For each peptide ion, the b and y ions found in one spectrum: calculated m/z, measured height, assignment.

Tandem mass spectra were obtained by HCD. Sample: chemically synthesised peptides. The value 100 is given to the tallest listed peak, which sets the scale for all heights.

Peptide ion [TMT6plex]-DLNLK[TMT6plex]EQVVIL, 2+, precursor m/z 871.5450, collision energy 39
245.1860	2	y2
345.1971	19	b1
458.2812	5	b2
521.8367	9	b5^2
572.3242	14	b3
586.3580	30	b6^2
650.3873	100	b7^2
685.4082	10	b4
699.9215	55	b8^2
700.4240	25	y6
749.4557	29	b9^2
805.9977	6	b10^2
1042.6661	1	b5
1057.6819	1	y7
1171.7087	2	b6
1299.7672	3	b7

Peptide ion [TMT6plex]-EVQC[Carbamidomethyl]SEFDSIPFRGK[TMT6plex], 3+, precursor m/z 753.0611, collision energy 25
359.2128	10	b1
376.2757	4	y1
417.2634	8	y5^2
433.2972	3	y2
458.2812	5	b2
473.8054	1	y6^2
517.3214	100	y7^2
574.8349	2	y8^2
586.3398	4	b3
648.3691	11	y9^2
712.8904	1	y10^2
746.3704	3	b4
756.4064	3	y11^2
836.4218	5	y12^2
900.4510	7	y13^2
912.9431	2	b13^2
949.9852	12	y14^2
962.4451	8	b6
1148.6625	1	y8
1224.5404	34	b8
1311.5724	2	b9
1424.6565	3	b10

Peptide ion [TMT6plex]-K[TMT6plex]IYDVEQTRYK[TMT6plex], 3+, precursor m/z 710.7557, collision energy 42
294.2177	14	b1^2
348.2237	5	y3^2
350.7597	7	b2^2
376.2757	41	y1
398.7476	6	y4^2
462.7769	26	y5^2
489.8049	100	b4^2
527.2982	4	y6^2
539.3391	53	y2
576.8323	68	y7^2
587.4281	38	b1
603.8604	20	b6^2
634.3458	3	y8^2
667.8896	9	b7^2
695.4402	3	y3
700.5121	10	b2
715.8775	3	y9^2
718.4135	5	b8^2
772.4196	5	y10^2
796.4879	7	y4
863.5755	7	b3
877.9957	3	b10^2
924.5464	10	y5
978.6024	58	b4
1053.5890	5	y6
1077.6709	4	b5
1152.6575	19	y7
1206.7135	8	b6
1267.6843	6	y8
1334.7720	2	b7
1430.7477	8	y9
1543.8318	6	y10

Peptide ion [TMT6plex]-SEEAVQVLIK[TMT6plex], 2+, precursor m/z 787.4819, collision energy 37
317.2022	19	b1
376.2757	89	y1
446.2448	32	b2
489.3598	46	y2
575.2874	70	b3
602.4438	49	y3
646.3245	92	b4
701.5123	26	y4
745.3929	71	b5
829.5709	24	y5
873.4515	100	b6
928.6393	10	y6
972.5200	60	b7
999.6764	9	y7
1085.6040	35	b8
1128.7190	5	y8
1198.6881	11	b9
1257.7616	4	y9

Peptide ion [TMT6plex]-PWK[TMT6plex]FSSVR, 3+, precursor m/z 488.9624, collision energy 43
175.1190	100	y1
274.1874	9	y2
327.2230	2	b1
361.2194	8	y3
435.7837	40	b3^2
448.2514	13	y4
476.7925	8	y6^2
509.3179	15	b4^2
513.3023	10	b2
552.8339	22	b5^2
569.8322	7	y7^2
595.3198	18	y5
596.3500	17	b6^2
952.5778	3	y6
1138.6571	5	y7

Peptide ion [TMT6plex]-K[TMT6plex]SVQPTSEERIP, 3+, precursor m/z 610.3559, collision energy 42
116.0706	31	y1
229.1547	3	y2
294.2177	20	b1^2
337.7337	59	b2^2
385.2558	27	y3
387.2679	55	b3^2
451.2972	100	b4^2
514.2984	44	y4
550.3474	17	b6^2
587.4281	17	b1
593.8635	15	b7^2
643.3409	7	y5
658.3847	25	b8^2
674.4601	14	b2
722.9060	28	b9^2
730.3730	18	y6
773.5286	17	b3
800.9566	8	b10^2
831.4207	22	y7
901.5871	13	b4
928.4734	61	y8
1056.5320	7	y9
1242.6324	9	y11

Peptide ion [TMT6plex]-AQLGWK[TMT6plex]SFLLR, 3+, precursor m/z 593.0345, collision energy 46
175.1190	100	y1
288.2030	12	y2
301.2073	40	b1
429.2659	67	b2
496.8264	1	y6^2
542.3500	21	b3
548.3555	8	y4
571.8580	26	b6^2
589.8660	2	y7^2
599.3714	41	b4
615.3740	31	b7^2
618.3767	6	y8^2
635.3875	16	y5
674.9188	34	y9^2
688.9082	8	b8^2
738.9481	3	y10^2
745.4502	3	b9^2
785.4507	16	b5
992.6454	3	y6
1178.7247	3	y7
1235.7462	10	y8
1348.8302	4	y9

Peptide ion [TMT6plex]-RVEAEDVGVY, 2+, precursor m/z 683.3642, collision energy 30
182.0812	25	y1
281.1496	6	y2
338.1711	1	y3
386.2713	2	b1
407.7346	7	b5^2
465.2481	100	b6^2
514.7823	15	b7^2
543.2931	89	b8^2
592.8273	33	b9^2
614.3823	3	b3
814.4620	2	b5
929.4890	18	b6
1028.5574	4	b7
1085.5789	22	b8
1184.6472	3	b9